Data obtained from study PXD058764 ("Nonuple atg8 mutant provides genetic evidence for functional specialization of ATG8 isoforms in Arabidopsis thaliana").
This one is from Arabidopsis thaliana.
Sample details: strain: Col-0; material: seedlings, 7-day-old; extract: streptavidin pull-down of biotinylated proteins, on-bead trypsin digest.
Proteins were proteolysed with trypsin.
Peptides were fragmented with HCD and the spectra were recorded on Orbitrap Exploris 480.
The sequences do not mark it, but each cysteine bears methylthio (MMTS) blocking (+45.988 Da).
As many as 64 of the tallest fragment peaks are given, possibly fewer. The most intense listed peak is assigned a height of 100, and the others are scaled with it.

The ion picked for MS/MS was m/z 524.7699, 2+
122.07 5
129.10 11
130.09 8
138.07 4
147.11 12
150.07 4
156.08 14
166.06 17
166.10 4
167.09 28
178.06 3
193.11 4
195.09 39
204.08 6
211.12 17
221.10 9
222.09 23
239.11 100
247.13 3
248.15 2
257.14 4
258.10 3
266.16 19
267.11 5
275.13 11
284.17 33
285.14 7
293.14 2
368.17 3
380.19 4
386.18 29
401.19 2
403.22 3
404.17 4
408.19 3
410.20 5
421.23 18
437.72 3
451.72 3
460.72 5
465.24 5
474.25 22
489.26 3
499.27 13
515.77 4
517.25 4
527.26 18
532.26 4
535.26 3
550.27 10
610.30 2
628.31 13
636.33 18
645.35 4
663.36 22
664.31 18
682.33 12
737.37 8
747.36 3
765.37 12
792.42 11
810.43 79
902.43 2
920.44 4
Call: THFIEHHK
Certainty: very high, 99%
Modifications: none; Calculated monoisotopic mass: 1047.5250 Da; Precursor error: +0.2 ppm; Explained intensity: 70%; Backbone bonds with an ion: 7 of 7; Order taken from the database: none
Labelled peaks: y1 = 147.11, y2 = 284.17, y3 = 421.23, y4 = 550.27, y5 = 663.36, y6 = 810.43, y7 2+ = 474.25, b2 = 239.11, b3 = 386.18, b4 = 499.27, b5 = 628.31, b6 = 765.37, b7 = 902.43, b7 2+ = 451.72, y1-H2O = 129.10, y1-NH3 = 130.09, y2-H2O = 266.16, y3-H2O = 403.22, y4-H2O = 532.26, y5-H2O = 645.35, y6-H2O = 792.42, y7-H2O 2+ = 465.24, b2-H2O = 221.10, b3-H2O = 368.17, b5-H2O = 610.30, b6-H2O = 747.36, a2 = 211.12, a6 = 737.37, parent-H2O 2+ = 515.77, int. HH-CO = 247.13, int. HF-CO = 257.14, int. EH = 267.11, int. HH = 275.13, int. HF = 285.14, int. IEH = 380.19, int. EHH = 404.17, int. IEHH = 517.25, int. HFIE = 527.26